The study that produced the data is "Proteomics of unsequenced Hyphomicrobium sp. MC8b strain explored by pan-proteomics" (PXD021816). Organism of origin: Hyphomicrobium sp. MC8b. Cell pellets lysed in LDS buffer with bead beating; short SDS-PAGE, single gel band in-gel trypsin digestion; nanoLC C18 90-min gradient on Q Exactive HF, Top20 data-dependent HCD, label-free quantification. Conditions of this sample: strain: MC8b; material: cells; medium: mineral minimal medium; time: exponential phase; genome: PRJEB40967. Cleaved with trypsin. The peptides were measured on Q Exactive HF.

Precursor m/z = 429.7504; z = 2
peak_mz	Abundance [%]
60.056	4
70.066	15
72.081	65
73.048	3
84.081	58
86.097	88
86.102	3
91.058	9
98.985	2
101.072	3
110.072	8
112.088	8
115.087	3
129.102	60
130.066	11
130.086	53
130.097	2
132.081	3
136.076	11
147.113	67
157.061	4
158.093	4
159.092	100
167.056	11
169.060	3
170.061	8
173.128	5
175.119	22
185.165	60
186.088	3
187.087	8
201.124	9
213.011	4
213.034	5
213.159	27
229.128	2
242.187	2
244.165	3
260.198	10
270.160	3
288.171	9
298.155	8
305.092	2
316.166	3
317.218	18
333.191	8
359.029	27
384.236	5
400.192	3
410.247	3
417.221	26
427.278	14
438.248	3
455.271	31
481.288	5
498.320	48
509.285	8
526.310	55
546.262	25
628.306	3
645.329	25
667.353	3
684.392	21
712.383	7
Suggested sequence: RLNAAWK (85%)
Modified residues: none | Molecular formula: C39H63N13O9 | Theoretical neutral mass: 857.4872 Da | Matched intensity: 52% | Bond coverage: 4 of 6 | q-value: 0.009 | Precursor neutral mass: 857.486 Da
Marked peaks: 147.11 (y1 +K), 333.19 (y2 +W), 384.24 (b3 +RLN), 455.27 (b4 +A), 526.31 (b5 +A), 712.38 (b6 +W), 129.10 (y1-H2O), 130.09 (y1-NH3), 316.17 (y2-NH3), 438.25 (b4-NH3), 509.29 (b5-NH3), 427.28 (a4), 684.39 (a6), 84.08 (K-NH3 immonium), 86.10 (L/I immonium), 112.09 (R-NH3 immonium), 159.09 (W immonium)